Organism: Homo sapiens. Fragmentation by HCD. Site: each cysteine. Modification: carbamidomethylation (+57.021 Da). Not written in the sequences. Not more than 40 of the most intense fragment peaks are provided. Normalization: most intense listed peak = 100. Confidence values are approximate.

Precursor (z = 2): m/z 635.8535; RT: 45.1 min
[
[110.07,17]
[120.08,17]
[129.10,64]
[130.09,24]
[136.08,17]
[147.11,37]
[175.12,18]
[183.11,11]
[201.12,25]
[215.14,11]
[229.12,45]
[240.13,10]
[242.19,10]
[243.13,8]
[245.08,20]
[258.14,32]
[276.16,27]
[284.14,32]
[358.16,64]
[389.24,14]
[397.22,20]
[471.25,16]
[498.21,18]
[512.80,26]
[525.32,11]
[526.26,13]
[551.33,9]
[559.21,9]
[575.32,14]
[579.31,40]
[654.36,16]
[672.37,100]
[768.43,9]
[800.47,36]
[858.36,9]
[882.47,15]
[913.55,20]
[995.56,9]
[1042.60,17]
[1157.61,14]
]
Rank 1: LDELKPWIEK (prob. 0.99)
Modified residues: none | Elemental formula: C60H95N13O17 | Theoretical neutral mass: 1269.6969 Da | Cleavages seen: 9 of 9 | Protein: U4/U6 small nuclear ribonucleoprotein Prp3 (PRPF3, O43395) | Location: 8-17 | Taxon: Homo sapiens | Neutral mass: 1269.692 Da
Explained peaks:
147.11	y(1)
276.16	y(2)
389.24	y(3)
575.32	y(4)
672.37	y(5)
800.47	y(6)
913.55	y(7)
1042.60	y(8)
1157.61	y(9)
579.31	y(9)++
229.12	b(2)
358.16	b(3)
471.25	b(4)
882.47	b(7)
995.56	b(8)
129.10	y(1)-H2O
130.09	y(1)-NH3
258.14	y(2)-H2O
654.36	y(5)-H2O
512.80	y(8)-H2O++
201.12	a(2)
215.14	internal EL-CO
242.19	internal LK
243.13	internal EL
245.08	internal DE
284.14	internal PW
397.22	internal PWI
525.32	internal LKPW
526.26	internal PWIE